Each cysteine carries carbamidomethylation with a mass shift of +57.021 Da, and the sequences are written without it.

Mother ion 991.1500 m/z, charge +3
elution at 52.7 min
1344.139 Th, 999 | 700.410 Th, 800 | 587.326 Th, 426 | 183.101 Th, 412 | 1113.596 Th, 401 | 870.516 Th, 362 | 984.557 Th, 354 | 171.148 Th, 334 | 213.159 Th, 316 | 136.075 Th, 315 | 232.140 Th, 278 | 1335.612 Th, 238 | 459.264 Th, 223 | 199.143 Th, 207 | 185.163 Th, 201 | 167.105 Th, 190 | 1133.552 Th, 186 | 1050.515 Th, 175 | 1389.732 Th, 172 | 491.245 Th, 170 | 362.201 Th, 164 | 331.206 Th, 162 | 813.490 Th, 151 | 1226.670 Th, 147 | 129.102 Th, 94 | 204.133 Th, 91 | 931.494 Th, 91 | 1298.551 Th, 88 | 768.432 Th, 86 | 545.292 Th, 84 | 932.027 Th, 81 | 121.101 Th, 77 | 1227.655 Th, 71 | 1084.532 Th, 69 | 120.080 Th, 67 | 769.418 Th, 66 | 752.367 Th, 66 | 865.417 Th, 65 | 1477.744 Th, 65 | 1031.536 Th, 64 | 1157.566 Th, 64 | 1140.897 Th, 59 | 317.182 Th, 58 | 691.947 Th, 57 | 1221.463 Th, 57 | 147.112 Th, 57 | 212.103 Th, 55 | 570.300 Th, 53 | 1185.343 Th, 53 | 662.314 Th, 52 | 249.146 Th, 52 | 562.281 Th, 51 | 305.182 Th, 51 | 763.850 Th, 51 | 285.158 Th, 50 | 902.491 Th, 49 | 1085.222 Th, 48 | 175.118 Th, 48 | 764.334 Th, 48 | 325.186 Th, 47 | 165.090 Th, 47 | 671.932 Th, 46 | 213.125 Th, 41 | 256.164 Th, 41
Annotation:
136.075,Y immonium
171.148,internal VV-CO
175.118,y1
199.143,internal VV
232.140,y2
331.206,y3
459.264,y4
491.245,internal DVYI
570.300,y5-NH3
587.326,y5
700.410,y6
752.367,b7-H2O
813.490,y7
870.516,y8
984.557,y9
1113.596,y10
1226.670,y11
1389.732,y12
Suggested sequence: (ac)-GKVVNDDCTHEADVYIENGIIQQVGR [85%] or something else [15%]
Calculated monoisotopic mass: 2970.4141 Da
Error: +4.7 ppm
Explained intensity: 47%
Cleavages seen: 12 of 25
From protein: Dihydropyrimidinase-related protein 5 (DPYSL5, Q9BPU6)
Position in protein: 15-40
Taxon: Homo sapiens
Precursor neutral mass: 2970.428 Da
Order taken from the database: G1-V14

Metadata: The sample derives from Homo sapiens. Tandem mass spectra were obtained by HCD.